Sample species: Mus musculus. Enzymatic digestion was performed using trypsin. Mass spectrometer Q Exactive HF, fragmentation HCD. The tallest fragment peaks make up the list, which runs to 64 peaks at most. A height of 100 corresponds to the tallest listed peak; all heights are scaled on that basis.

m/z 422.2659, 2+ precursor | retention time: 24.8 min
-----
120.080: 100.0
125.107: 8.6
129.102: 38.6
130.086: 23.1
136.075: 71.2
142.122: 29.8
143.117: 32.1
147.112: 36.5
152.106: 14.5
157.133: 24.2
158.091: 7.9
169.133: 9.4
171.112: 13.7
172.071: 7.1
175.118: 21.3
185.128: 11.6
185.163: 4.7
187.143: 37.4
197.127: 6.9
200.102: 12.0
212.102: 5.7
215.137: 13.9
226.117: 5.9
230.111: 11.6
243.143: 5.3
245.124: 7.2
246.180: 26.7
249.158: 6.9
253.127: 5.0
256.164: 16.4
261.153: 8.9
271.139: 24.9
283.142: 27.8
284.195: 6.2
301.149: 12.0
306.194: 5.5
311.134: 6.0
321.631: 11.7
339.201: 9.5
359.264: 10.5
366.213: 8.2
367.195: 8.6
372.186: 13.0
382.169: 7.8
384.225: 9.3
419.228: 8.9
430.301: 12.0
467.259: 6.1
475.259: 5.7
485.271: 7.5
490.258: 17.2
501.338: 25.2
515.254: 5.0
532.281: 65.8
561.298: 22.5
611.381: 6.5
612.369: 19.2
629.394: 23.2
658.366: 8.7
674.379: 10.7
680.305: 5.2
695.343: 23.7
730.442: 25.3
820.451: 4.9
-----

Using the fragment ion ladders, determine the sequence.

Precursor m/z 422.2659 at 2+ works out to 842.517 Da neutral mass.

y series, read from the C-terminus, starting from water plus a proton (19.018):
y1 147.112: +128.094 = K
y2 246.180: +99.068 = V
y3 359.264: +113.084 = L/I
y4 430.301: +71.037 = A
y5 501.338: +71.037 = A
y6 629.394: +128.056 = Q
y7 730.442: +101.048 = T
Remainder from the last y ion to MH+: 113.08 = L/I

Start at 1.007 (a proton) and follow the b series from the N-terminus:
b2 215.137: +214.130 = possibly L/I + T (order not shown)
b 485.271: +270.134 = possibly N + R (order not shown)
Delta (MH+ - H2O - last b): 340.24 = an open gap

Peptide matched to the spectrum: LTQAAIVK, computed mass 842.523 Da. The masses do not tell L from I, so that choice is not read from the ladders.

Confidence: 99%
Assignments:
- 147.112: y1
- 246.180: y2
- 359.264: y3
- 430.301: y4
- 501.338: y5
- 629.394: y6
- 730.442: y7
- 215.137: b2
- 485.271: b5
- 129.102: y1-H2O
- 130.086: y1-NH3
- 612.369: y6-NH3
- 197.127: b2-H2O
- 467.259: b5-H2O
- 187.143: a2
- 256.164: AAI internal
- 271.139: QAA internal
- 284.195: AIV internal
- 301.149: TQA internal
- 372.186: TQAA internal
- 384.225: QAAI internal